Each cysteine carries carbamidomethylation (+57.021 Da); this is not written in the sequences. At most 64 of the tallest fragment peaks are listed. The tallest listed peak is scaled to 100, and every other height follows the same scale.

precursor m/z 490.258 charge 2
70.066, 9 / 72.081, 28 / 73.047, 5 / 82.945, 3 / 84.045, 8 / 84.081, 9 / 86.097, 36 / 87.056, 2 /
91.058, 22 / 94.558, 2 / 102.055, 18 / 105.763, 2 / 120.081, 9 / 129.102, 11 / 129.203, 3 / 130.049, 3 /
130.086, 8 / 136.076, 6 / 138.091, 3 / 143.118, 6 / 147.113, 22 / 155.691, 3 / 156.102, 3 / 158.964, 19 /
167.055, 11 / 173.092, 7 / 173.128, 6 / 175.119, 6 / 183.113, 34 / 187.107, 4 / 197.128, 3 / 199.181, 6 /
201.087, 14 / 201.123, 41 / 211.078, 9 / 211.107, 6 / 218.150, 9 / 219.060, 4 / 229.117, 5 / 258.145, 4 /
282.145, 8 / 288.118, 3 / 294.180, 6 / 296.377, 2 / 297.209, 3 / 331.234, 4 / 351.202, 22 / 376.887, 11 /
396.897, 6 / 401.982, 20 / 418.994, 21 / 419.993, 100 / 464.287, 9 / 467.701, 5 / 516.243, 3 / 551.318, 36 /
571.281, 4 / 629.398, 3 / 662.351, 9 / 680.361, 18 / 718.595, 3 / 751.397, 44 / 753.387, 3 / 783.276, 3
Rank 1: EVAESLGFK 99%
Mods: none; Chemical formula: C44H70N10O15; Matched intensity: 50%; Cleavages seen: 7 of 8; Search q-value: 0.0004; Source protein: Small ribosomal subunit protein uS14 (rps14p, A0A060HH61); Organism: Nitrososphaera viennensis; Observed mass: 978.501 Da
Annotation:
70.066, 9 (?) / 72.081, 28 (Imm-V) / 73.047, 5 (?) / 82.945, 3 (?) / 84.045, 8 (Imm-E-H2O) / 84.081, 9 (Imm-K-NH3) / 86.097, 36 (Imm-L/I) / 87.056, 2 (?) /
91.058, 22 (?) / 94.558, 2 (?) / 102.055, 18 (a1) / 105.763, 2 (?) / 120.081, 9 (Imm-F) / 129.102, 11 (y1-H2O) / 129.203, 3 (?) / 130.049, 3 (?) /
130.086, 8 (y1-NH3) / 136.076, 6 (?) / 138.091, 3 (?) / 143.118, 6 (?) / 147.113, 22 (y1) / 155.691, 3 (?) / 156.102, 3 (?) / 158.964, 19 (?) /
167.055, 11 (?) / 173.092, 7 (AE-CO internal) / 173.128, 6 (?) / 175.119, 6 (?) / 183.113, 34 (?) / 187.107, 4 (?) / 197.128, 3 (?) / 199.181, 6 (?) /
201.087, 14 (AE internal) / 201.123, 41 (a2) / 211.078, 9 (?) / 211.107, 6 (b2-H2O) / 218.150, 9 (?) / 219.060, 4 (?) / 229.117, 5 (b2) / 258.145, 4 (SLG internal) /
282.145, 8 (b3-H2O) / 288.118, 3 (AES internal) / 294.180, 6 (y2) / 296.377, 2 (?) / 297.209, 3 (?) / 331.234, 4 (?) / 351.202, 22 (y3) / 376.887, 11 (?) /
396.897, 6 (?) / 401.982, 20 (?) / 418.994, 21 (?) / 419.993, 100 (?) / 464.287, 9 (y4) / 467.701, 5 (?) / 516.243, 3 (?) / 551.318, 36 (y5) /
571.281, 4 (?) / 629.398, 3 (?) / 662.351, 9 (y6-H2O) / 680.361, 18 (y6) / 718.595, 3 (?) / 751.397, 44 (y7) / 753.387, 3 (?) / 783.276, 3 (?)

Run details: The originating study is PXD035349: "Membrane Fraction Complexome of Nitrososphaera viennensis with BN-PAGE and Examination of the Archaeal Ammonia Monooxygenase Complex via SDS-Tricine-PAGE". Sample species: Nitrososphaera viennensis EN76. Recorded for this sample: strain: EN76; material: membrane fraction; medium: freshwater medium with ammonium chloride and pyruvate; setting: continuous bioreactor culture; extract: n-dodecyl-beta-D-maltoside solubilised membrane proteins, gel bands. The digesting enzyme was trypsin. Analysis was carried out on Q Exactive HF. These are deconvoluted peaks, so an ion of higher charge, the precursor included, can appear at its 1+ m/z.